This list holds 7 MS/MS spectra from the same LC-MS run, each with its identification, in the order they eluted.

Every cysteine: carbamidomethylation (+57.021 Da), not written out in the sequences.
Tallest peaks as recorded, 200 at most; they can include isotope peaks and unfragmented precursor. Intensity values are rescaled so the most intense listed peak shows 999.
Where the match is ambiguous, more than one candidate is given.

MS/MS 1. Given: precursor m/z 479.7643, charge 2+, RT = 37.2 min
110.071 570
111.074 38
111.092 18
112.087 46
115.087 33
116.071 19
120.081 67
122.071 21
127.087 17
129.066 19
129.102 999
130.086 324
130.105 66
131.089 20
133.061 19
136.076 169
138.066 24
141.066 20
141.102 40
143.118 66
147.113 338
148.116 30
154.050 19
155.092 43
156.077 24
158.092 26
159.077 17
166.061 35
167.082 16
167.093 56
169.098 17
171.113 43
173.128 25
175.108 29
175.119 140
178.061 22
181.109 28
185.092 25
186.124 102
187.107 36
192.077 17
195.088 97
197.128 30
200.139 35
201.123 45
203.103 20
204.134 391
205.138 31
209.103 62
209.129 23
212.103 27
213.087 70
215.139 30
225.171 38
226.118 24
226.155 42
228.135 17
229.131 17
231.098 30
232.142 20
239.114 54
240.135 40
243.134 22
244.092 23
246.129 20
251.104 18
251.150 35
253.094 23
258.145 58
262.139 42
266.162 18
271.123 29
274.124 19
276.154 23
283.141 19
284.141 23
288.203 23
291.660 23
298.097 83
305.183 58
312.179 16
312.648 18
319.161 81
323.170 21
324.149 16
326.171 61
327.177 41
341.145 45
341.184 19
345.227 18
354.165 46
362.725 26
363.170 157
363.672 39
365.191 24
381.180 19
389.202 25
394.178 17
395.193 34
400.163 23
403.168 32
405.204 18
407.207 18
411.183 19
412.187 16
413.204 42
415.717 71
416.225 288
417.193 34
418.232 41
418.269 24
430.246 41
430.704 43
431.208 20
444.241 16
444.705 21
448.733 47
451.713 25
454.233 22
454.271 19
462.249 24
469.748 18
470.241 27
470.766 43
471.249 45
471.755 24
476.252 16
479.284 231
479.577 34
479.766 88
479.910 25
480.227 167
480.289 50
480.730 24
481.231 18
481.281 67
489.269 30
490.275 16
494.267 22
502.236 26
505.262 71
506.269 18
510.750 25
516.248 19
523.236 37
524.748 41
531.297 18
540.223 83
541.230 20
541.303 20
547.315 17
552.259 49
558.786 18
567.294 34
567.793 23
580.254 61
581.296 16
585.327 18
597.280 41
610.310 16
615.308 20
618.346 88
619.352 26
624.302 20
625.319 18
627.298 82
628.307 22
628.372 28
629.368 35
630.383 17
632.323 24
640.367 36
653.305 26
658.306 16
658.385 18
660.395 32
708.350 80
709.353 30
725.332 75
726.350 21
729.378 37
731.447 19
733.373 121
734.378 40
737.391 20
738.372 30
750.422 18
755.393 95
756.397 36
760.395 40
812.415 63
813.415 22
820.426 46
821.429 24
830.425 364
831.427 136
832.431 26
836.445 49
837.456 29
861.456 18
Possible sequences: {"KPDLSVDGK": 0.99}
Precursor mass error: +1.0 ppm; Precursor neutral mass: 957.514 Da
Fragment annotation: 129.102 y1-H2O; 130.086 y1-NH3; 130.105 y1-H2O isotope; 131.089 y1-NH3 isotope; 147.113 y1; 148.116 y1 isotope; 186.124 y2-H2O; 187.107 y2-NH3; 204.134 y2; 205.138 y2 isotope; 209.129 b2-NH3; 226.155 b2; 319.161 y3; 323.170 b3-H2O; 326.171 internal PDL; 341.184 b3; 407.207 y8-NH3 2+; 413.204 internal PDLS; 415.717 y8 2+; 418.232 y4; 454.271 b4; 471.249 precursor-NH3 2+; 471.755 precursor-NH3 2+ isotope; 479.766 precursor 2+; 505.262 y5; 506.269 y5 isotope; 541.303 b5; 618.346 y6; 619.352 y6 isotope; 627.298 internal PDLSVD; 628.307 internal PDLSVD isotope; 640.367 b6; 733.373 y7; 734.378 y7 isotope; 738.372 b7-NH3; 755.393 b7; 756.397 b7 isotope; 812.415 b8; 813.415 b8 isotope; 830.425 y8; 831.427 y8 isotope; 832.431 y8 2nd isotope
Likely co-fragmented peptide: HCIEITGK, 2+, precursor 479.25. Ions: 298.097 b2; 305.183 y3; 411.183 b3; 418.269 y4; 540.223 b4; 653.305 b5; 660.395 y6; 820.426 y7

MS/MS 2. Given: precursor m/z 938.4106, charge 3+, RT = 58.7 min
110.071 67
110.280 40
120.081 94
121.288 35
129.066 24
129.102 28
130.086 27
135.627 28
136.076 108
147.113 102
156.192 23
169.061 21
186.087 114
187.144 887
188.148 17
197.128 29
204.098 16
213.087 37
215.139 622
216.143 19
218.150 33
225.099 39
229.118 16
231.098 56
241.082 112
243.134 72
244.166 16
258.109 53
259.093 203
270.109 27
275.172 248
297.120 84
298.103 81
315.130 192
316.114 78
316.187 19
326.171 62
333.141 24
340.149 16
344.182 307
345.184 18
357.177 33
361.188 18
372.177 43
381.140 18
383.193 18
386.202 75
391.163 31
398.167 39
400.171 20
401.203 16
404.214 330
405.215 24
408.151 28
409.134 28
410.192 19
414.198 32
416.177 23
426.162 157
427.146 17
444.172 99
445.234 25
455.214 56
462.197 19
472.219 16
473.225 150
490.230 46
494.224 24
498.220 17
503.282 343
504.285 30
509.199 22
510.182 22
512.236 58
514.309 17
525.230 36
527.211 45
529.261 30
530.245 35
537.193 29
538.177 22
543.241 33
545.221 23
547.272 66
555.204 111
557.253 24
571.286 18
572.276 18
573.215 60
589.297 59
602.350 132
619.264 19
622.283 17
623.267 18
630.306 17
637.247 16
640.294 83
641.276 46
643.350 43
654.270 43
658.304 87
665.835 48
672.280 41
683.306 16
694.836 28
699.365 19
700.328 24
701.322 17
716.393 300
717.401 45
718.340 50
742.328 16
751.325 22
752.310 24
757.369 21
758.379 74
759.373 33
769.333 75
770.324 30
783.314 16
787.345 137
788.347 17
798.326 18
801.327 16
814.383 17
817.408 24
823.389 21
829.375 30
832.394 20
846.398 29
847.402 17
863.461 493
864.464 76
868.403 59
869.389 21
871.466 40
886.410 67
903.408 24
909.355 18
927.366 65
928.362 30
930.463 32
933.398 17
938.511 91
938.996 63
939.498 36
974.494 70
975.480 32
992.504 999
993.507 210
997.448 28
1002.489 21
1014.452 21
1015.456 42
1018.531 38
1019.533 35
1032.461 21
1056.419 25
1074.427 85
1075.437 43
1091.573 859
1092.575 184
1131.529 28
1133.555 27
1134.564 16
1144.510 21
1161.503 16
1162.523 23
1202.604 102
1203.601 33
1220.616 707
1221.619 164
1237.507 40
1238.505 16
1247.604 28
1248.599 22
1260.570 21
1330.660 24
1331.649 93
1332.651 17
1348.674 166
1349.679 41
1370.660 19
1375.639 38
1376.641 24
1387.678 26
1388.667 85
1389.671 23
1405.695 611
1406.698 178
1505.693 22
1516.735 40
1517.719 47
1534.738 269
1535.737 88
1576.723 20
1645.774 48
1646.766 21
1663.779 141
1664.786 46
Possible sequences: {"HSIDTEDEFYAEENDFIDENRPK": 0.90}
Precursor mass error: -0.0 ppm; Precursor neutral mass: 2812.210 Da
Fragment annotation: 110.071 H immonium; 120.081 F immonium; 129.102 y1-H2O; 130.086 y1-NH3; 136.076 Y immonium; 147.113 y1; 225.099 b2; 244.166 y2; 514.309 y4; 619.264 b10 2+; 643.350 y5; 683.306 b6; 758.379 y6; 798.326 b7; 871.466 y7; 909.355 b8-H2O; 927.366 b8; 928.362 b8 isotope; 1018.531 y8; 1019.533 y8 isotope; 1056.419 b9-H2O; 1074.427 b9; 1075.437 b9 isotope; 1133.555 y9; 1134.564 y9 isotope; 1237.507 b10; 1238.505 b10 isotope; 1247.604 y10; 1248.599 y10 isotope; 1505.693 y12; 1576.723 y13

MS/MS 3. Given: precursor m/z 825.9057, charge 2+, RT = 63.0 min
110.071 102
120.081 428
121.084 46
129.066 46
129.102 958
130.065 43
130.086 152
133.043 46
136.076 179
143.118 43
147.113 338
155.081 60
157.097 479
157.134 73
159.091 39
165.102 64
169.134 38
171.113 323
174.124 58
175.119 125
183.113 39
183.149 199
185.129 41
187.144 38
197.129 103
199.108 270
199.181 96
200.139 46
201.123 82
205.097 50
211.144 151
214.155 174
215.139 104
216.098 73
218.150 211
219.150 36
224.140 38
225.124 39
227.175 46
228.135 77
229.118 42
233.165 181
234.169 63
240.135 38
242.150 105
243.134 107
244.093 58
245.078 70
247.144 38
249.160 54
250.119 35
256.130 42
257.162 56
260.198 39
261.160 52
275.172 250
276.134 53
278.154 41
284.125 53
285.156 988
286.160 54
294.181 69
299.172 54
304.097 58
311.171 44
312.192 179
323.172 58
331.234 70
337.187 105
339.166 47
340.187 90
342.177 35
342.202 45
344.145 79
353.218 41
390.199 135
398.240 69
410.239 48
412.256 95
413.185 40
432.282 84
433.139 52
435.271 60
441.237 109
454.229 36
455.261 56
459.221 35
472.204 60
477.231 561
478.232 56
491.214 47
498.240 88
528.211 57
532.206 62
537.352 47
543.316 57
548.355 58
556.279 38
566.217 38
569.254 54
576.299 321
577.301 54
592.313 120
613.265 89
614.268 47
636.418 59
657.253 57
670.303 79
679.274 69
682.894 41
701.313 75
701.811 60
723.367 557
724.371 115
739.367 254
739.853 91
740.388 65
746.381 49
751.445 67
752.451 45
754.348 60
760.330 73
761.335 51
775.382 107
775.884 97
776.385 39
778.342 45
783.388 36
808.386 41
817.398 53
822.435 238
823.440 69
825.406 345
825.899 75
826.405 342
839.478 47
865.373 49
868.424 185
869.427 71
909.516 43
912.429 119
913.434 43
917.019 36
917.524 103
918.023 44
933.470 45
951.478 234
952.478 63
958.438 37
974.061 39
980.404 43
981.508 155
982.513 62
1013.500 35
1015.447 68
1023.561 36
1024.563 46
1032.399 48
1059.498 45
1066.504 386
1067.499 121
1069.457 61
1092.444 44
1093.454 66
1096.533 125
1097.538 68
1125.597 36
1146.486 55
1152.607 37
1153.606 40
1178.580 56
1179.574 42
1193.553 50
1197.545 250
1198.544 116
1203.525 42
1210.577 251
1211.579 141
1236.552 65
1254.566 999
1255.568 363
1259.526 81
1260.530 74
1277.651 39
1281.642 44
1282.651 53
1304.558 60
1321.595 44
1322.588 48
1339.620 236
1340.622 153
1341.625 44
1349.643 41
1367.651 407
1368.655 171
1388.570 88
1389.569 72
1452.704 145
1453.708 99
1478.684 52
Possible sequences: {"TPLENDLEFCTLAK": 0.99}
Precursor mass error: -0.1 ppm; Precursor neutral mass: 1649.797 Da
Fragment annotation: 120.081 F immonium; 121.084 F immonium isotope; 129.102 y1-H2O; 130.086 y1-NH3; 133.043 C(cam) immonium; 147.113 y1; 171.113 a2; 199.108 b2; 200.139 y2-H2O; 201.123 y2-NH3; 218.150 y2; 294.181 b3-H2O; 312.192 b3; 331.234 y3; 340.187 internal PLE; 432.282 y4; 441.237 b4; 454.229 internal PLEN; 472.204 internal LEND; 569.254 internal PLEND; 592.313 y5; 670.303 b6; 775.382 y13 2+; 775.884 y13 2+ isotope; 776.385 y13 2+ 2nd isotope; 783.388 b7; 817.398 precursor-NH3 2+; 868.424 y7; 869.427 y7 isotope; 912.429 b8; 913.434 b8 isotope; 981.508 y8; 982.513 y8 isotope; 1059.498 b9; 1096.533 y9; 1097.538 y9 isotope; 1193.553 y10-NH3; 1210.577 y10; 1211.579 y10 isotope; 1322.588 y11-NH3; 1339.620 y11; 1340.622 y11 isotope; 1341.625 y11 2nd isotope; 1452.704 y12; 1453.708 y12 isotope
Likely co-fragmented peptide: GVQLGMDEVFVSDGAK, 2+, precursor 826.40. Ions: 157.097 b2; 275.172 y3; 285.156 b3; 390.199 y4; 398.240 b4; 455.261 b5; 477.231 y5; 576.299 y6; 723.367 y7; 822.435 y8; 951.478 y9; 1066.504 y10; 1197.545 y11; 1254.566 y12; 1367.651 y13

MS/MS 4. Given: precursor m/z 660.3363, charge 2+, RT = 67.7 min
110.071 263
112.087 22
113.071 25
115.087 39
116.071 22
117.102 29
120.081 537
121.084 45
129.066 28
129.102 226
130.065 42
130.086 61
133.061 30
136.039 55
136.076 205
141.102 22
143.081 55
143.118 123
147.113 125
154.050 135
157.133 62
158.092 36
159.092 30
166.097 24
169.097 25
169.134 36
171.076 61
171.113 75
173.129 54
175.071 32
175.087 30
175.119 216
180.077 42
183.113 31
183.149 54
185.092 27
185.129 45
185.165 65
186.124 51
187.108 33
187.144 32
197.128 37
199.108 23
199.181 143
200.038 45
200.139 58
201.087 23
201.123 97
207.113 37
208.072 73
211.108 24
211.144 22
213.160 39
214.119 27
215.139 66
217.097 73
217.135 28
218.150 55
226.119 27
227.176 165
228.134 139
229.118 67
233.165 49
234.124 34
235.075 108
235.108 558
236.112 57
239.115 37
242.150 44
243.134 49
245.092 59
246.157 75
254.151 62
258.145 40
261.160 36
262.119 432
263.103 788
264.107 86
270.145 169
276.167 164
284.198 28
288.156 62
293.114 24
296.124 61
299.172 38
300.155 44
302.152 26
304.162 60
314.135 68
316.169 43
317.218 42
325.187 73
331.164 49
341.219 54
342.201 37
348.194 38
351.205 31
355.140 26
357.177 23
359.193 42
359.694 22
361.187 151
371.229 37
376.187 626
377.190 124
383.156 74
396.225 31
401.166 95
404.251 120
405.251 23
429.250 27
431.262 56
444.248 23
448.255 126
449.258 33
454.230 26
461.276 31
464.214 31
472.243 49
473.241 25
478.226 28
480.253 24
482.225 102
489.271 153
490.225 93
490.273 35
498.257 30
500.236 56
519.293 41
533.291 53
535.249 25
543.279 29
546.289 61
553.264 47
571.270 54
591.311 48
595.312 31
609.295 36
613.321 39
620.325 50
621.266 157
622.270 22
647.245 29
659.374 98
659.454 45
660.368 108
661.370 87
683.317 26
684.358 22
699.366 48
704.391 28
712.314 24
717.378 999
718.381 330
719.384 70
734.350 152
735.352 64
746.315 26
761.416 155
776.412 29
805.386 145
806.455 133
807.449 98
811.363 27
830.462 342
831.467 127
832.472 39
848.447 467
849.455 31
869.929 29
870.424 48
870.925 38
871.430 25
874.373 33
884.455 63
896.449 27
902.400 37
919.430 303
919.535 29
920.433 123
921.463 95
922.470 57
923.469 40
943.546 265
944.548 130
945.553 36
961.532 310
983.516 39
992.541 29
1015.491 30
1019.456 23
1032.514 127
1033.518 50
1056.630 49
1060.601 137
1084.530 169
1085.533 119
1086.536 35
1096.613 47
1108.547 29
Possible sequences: {"SSLLNALMGEER": 0.90}
Precursor mass error: +2.2 ppm; Precursor neutral mass: 1318.658 Da
Fragment annotation: 112.087 R-NH3 immonium; 158.092 y1-NH3; 175.071 b2; 175.119 y1; 270.145 b3-H2O; 288.156 b3; 304.162 y2; 490.225 y4; 498.257 b5-NH3; 621.266 y5; 622.270 y5 isotope; 734.350 y6; 735.352 y6 isotope; 805.386 y7; 902.400 y8-NH3; 919.430 y8; 920.433 y8 isotope; 1015.491 y9-NH3; 1032.514 y9; 1033.518 y9 isotope
Likely co-fragmented peptide: GILMGMHNLDSSIESFAR, 3+, precursor 659.99. Ions: 171.113 b2; 246.157 y2; 284.198 b3; 480.253 y4; 609.295 y5; 896.449 y8

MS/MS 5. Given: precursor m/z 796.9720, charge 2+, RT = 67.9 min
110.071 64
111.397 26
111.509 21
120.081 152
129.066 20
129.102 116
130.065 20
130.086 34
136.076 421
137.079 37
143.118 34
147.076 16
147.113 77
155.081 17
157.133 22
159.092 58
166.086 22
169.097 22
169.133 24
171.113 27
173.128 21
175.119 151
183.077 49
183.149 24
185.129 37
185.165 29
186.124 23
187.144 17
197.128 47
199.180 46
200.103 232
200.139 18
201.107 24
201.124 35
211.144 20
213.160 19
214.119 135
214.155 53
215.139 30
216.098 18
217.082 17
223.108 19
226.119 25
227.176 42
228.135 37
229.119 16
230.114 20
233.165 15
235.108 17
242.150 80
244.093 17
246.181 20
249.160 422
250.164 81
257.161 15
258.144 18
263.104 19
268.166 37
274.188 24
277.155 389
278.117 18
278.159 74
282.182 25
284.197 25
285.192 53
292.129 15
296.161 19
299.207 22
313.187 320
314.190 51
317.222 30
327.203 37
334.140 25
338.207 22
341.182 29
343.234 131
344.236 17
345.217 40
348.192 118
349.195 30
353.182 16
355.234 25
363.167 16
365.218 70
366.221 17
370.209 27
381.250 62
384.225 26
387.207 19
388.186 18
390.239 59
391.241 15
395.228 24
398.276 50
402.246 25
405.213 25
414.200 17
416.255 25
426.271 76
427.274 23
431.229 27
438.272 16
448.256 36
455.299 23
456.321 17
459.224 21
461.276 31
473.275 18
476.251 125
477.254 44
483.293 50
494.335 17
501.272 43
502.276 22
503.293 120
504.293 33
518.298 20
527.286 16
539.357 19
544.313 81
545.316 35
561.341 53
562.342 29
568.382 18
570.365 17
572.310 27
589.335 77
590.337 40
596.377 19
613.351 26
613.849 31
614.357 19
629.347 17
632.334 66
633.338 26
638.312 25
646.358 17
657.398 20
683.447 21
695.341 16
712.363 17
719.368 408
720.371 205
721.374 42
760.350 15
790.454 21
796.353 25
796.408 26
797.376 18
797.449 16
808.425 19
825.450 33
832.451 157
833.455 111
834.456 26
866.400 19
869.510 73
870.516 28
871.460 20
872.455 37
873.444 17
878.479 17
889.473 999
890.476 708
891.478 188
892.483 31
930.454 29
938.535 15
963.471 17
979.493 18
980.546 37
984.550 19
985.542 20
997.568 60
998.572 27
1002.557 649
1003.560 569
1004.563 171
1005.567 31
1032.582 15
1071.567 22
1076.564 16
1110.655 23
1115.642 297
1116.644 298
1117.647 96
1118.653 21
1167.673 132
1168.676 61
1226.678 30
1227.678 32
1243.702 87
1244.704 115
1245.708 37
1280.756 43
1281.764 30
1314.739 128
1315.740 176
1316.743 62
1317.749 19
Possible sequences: {"GGVVLGIQGEINIPVK": 0.90}
Precursor mass error: -0.2 ppm; Precursor neutral mass: 1591.929 Da
Fragment annotation: 129.102 y1-H2O; 130.086 y1-NH3; 147.113 y1; 186.124 a3; 214.119 b3; 246.181 y2; 285.192 a4; 313.187 b4; 314.190 b4 isotope; 343.234 y3; 344.236 y3 isotope; 398.276 a5; 426.271 b5; 427.274 b5 isotope; 455.299 a6; 456.321 y4; 483.293 b6; 568.382 a7; 570.365 y5; 596.377 b7; 683.447 y6; 869.510 y8; 870.516 y8 isotope; 980.546 y9-NH3; 997.568 y9; 998.572 y9 isotope; 1110.655 y10; 1167.673 y11; 1168.676 y11 isotope; 1280.756 y12; 1281.764 y12 isotope
Likely co-fragmented peptide: YLAQLLGISETQVR, 2+, precursor 795.95. Ions: 175.119 y1; 274.188 y2; 277.155 b2; 348.192 b3; 402.246 y3; 476.251 b4; 503.293 y4; 589.335 b5; 632.334 y5; 719.368 y6; 832.451 y7; 889.473 y8; 1002.557 y9; 1115.642 y10; 1243.702 y11; 1314.739 y12

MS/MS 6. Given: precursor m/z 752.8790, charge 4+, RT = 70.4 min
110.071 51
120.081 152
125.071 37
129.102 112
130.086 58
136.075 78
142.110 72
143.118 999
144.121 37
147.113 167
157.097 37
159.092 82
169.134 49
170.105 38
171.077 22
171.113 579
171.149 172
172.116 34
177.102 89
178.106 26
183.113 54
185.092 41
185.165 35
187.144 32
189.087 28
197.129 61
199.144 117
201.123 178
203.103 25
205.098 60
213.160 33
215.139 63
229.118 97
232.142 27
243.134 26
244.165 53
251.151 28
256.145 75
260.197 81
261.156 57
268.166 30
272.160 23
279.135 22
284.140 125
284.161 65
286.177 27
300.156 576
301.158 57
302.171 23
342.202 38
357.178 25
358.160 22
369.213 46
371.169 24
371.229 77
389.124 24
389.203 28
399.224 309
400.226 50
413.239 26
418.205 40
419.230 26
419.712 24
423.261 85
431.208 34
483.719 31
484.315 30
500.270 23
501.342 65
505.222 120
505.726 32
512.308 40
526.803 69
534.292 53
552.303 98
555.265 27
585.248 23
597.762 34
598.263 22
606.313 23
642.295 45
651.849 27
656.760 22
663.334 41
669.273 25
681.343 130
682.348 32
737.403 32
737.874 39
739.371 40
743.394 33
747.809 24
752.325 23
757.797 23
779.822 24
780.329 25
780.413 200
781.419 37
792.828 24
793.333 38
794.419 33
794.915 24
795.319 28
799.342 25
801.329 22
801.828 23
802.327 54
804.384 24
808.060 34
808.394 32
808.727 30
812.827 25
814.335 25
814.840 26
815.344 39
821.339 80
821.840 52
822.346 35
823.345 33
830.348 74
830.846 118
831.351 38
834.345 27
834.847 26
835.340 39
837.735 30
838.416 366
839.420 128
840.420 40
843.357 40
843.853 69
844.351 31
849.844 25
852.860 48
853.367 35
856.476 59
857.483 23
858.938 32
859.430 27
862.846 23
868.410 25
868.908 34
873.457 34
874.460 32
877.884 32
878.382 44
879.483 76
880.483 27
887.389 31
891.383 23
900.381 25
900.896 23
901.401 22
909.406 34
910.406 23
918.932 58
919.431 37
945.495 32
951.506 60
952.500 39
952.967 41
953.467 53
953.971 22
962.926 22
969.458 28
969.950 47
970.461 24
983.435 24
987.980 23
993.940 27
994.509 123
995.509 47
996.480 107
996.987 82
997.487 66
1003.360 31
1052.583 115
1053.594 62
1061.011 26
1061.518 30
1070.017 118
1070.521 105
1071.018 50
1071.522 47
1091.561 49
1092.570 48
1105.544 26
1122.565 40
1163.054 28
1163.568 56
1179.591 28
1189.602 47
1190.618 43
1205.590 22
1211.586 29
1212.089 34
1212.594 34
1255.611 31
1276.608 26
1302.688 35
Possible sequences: {"VVSTLSPWFSGMELGDIHTIPVSHGEGR": 0.99}
Precursor mass error: +0.2 ppm; Precursor neutral mass: 3007.487 Da
Fragment annotation: 110.071 H immonium; 120.081 F immonium; 159.092 W immonium; 171.149 a2; 199.144 b2; 232.142 y2; 268.166 b3-H2O; 286.177 b3; 369.213 b4-H2O; 418.205 y4; 419.712 y8 2+; 555.265 y5; 642.295 y6; 651.849 y12 2+; 737.874 y14 2+; 794.419 y15 2+; 794.915 y15 2+ isotope; 808.060 y22 3+; 808.394 y22 3+ isotope; 808.727 y22 3+ 2nd isotope; 838.416 y8; 839.420 y8 isotope; 840.420 y8 2nd isotope; 858.938 y16 2+; 951.506 y9; 952.967 y18 2+; 953.467 y18 2+ isotope; 953.971 y18 2+ 2nd isotope; 987.980 y19-NH3 2+; 996.480 y19 2+; 996.987 y19 2+ isotope; 997.487 y19 2+ 2nd isotope; 1061.011 y20-H2O 2+; 1061.518 y20-H2O 2+ isotope; 1070.017 y20 2+; 1070.521 y20 2+ isotope; 1071.018 y20 2+ 2nd isotope; 1071.522 y20 2+ 3rd isotope; 1163.054 y21 2+; 1189.602 y11; 1211.586 y22 2+; 1212.089 y22 2+ isotope; 1212.594 y22 2+ 2nd isotope; 1302.688 y12
Likely co-fragmented peptide: NNCPVCEEMAPVLEELQPK, 3+, precursor 753.01. Ions: 147.113 y1; 244.165 y2; 389.124 b3; 585.248 b5; 743.394 y6; 856.476 y7; 1003.360 b8

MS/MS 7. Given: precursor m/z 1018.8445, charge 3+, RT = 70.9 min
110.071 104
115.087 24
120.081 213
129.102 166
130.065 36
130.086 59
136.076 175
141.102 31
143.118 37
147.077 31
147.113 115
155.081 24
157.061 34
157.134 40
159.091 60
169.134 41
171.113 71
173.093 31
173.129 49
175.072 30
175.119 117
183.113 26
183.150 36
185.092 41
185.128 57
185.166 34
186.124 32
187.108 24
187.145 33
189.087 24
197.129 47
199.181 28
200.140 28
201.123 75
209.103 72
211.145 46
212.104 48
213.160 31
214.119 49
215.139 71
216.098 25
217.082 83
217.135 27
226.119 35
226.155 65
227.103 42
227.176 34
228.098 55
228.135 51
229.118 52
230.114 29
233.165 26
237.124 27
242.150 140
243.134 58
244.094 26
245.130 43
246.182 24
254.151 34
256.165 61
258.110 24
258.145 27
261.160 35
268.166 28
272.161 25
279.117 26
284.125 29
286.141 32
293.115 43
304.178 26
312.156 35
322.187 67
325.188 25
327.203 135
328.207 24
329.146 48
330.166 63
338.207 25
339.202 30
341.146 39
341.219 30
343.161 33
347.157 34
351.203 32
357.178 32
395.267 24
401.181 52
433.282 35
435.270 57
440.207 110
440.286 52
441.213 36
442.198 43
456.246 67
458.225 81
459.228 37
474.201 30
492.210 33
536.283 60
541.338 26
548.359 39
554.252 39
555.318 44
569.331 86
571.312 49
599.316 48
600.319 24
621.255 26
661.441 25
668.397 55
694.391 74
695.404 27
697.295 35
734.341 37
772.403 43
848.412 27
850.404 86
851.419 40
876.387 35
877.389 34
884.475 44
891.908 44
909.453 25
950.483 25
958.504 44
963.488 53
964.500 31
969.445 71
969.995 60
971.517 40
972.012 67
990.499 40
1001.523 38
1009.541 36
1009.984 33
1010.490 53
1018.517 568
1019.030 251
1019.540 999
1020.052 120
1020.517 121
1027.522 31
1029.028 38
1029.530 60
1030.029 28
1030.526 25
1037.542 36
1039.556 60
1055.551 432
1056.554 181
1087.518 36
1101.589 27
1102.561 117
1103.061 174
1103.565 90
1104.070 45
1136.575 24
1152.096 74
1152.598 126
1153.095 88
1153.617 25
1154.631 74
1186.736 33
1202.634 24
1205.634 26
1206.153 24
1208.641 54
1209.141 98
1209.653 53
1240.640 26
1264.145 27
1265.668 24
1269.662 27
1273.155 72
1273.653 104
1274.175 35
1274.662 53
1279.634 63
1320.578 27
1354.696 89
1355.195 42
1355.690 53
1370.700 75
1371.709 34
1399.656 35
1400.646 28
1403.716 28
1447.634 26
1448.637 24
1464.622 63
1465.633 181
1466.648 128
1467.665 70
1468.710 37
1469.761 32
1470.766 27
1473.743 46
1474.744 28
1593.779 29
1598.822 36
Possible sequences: {"SSATYELVFDNVRVPGENLLGQEGQGFK": 0.90}
Precursor mass error: +0.7 ppm; Precursor neutral mass: 3053.512 Da
Fragment annotation: 120.081 F immonium; 129.102 y1-H2O; 130.086 y1-NH3; 136.076 Y immonium; 147.077 a2; 147.113 y1; 157.061 b2-H2O; 175.072 b2; 228.098 b3-H2O; 254.151 internal VPG; 284.125 internal PGE; 329.146 b4-H2O; 341.219 internal NLL; 347.157 b4; 351.203 y3; 357.178 internal ENL; 492.210 b5-H2O; 536.283 y5; 621.255 b6-H2O; 734.341 b7-H2O; 850.404 y8; 851.419 b8; 963.488 y9; 964.500 y9 isotope; 971.517 y18 2+; 972.012 y18 2+ isotope; 1020.517 y19-NH3 2+; 1029.028 y19 2+; 1029.530 y19 2+ isotope; 1030.029 y19 2+ 2nd isotope; 1030.526 y19 2+ 3rd isotope; 1102.561 y20 2+; 1103.061 b20 2+; 1103.565 b20 2+ isotope; 1104.070 b20 2+ 2nd isotope; 1152.096 y21 2+; 1152.598 y21 2+ isotope; 1153.095 y21 2+ 2nd isotope; 1208.641 y22 2+; 1209.141 y22 2+ isotope; 1209.653 y22 2+ 2nd isotope; 1264.145 y23-H2O 2+; 1273.155 y23 2+; 1273.653 y23 2+ isotope; 1279.634 b24-H2O 2+; 1354.696 y24 2+; 1355.195 y24 2+ isotope; 1355.690 y24 2+ 2nd isotope; 1473.743 y14; 1474.744 y14 isotope

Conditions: The proteins were cleaved with trypsin. Fragmentation: HCD; instrument: Orbitrap Exploris 480.